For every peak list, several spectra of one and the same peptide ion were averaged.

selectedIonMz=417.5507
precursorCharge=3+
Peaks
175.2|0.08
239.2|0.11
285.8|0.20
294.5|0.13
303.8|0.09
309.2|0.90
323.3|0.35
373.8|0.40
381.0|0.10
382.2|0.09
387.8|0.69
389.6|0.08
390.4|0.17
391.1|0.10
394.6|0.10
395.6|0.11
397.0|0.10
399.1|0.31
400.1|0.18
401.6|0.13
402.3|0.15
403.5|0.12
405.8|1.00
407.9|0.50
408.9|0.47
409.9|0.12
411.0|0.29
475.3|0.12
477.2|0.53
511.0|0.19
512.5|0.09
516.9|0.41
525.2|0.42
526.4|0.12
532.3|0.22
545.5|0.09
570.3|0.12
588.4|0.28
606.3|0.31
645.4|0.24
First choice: LRDFLESEKN
P(correct): 0.90
Modified residues: none; Formula: C54H87N15O19; Calculated monoisotopic mass: 1249.6303 Da; Intensity explained: 29%; Bond coverage: 4 of 9; From protein: Inosine triphosphate pyrophosphatase (SPCC830.10, Q9UU89); Residues: 179-188
Fragment matches: y4^2+ = 239.2, y5^2+ = 303.8, b5^2+ = 323.3, b9^3+ = 373.8, b6^2+ = 387.8, y4 = 477.2, b4 = 532.3, y5 = 606.3, b5 = 645.4

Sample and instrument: The biological source of the sample is Schizosaccharomyces pombe. The fragmentation method was CID. The fragment scans are low resolution (about ±0.5 m/z).